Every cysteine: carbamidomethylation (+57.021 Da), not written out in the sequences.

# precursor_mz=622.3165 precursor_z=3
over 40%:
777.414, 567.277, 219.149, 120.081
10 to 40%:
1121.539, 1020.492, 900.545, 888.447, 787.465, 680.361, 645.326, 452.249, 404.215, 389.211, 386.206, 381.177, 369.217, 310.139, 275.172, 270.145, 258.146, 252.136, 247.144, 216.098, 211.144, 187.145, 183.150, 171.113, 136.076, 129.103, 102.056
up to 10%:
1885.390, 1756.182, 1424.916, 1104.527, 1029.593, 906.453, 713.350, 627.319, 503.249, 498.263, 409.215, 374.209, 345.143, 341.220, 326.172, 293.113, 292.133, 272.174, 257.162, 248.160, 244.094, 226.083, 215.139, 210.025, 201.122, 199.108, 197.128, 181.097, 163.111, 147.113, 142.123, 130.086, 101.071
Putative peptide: FVEPTAVTNEPLYEQK [firm]
Modifications: none
Calculated monoisotopic mass: 1863.9254 Da
Share of listed intensity explained: 79%
Bond coverage: 11 of 15
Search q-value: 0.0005
Explained peaks: 777.414 -> y6, 120.081 -> F immonium, 219.149 -> a2, 567.277 -> y4, 247.144 -> b2, 389.211 -> y6^2+, 645.326 -> b6, 680.361 -> y5, 252.136 -> internal PTA-H2O, 386.206 -> y3-H2O, 216.098 -> internal TN, 183.150 -> internal PL-CO, 1020.492 -> y8, 102.056 -> E immonium, 136.076 -> Y immonium, 275.172 -> y2, 129.103 -> y1-H2O, 258.146 -> y2-NH3, 404.215 -> y3, 1121.539 -> y9, 171.113 -> internal AV, 369.217 -> internal PTAV, 270.145 -> internal PTA, 211.144 -> internal PL, 888.447 -> y7-H2O, 1104.527 -> y9-NH3, 257.162 -> y2-H2O, 147.113 -> y1, 226.083 -> internal NE-H2O, 627.319 -> b6-H2O, 503.249 -> internal EPLY, 374.209 -> internal PLY, 181.097 -> internal PT-H2O, 326.172 -> internal VEP, 244.094 -> internal NE, 199.108 -> internal PT, 101.071 -> Q immonium, 201.122 -> internal VT, 906.453 -> y7, 293.113 -> internal YE, 345.143 -> internal TNE, 130.086 -> y1-NH3

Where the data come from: Proteins were cut into peptides with trypsin. How were the spectra acquired? On Q Exactive, using HCD.